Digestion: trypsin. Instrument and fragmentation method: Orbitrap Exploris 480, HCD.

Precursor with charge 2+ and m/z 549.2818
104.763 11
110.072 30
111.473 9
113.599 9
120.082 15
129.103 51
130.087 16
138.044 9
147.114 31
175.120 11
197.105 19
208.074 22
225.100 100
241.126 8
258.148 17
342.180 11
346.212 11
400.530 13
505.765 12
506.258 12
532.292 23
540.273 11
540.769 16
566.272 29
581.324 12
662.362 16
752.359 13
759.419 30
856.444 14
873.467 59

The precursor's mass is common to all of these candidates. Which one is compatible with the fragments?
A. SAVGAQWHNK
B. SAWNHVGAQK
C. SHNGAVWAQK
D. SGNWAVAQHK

It's C: SHNGAVWAQK.

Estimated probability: 99%
Ions assigned:
147.114 y1
346.212 y3
532.292 y4
759.419 y7
873.467 y8
505.765 y9 2+
225.100 b2
566.272 b6
752.359 b7
129.103 y1-H2O
130.087 y1-NH3
258.148 y2-NH3
856.444 y8-NH3
197.105 a2
540.273 p-H2O 2+
540.769 p-NH3 2+
342.180 internal-NGAV
110.072 imm(H)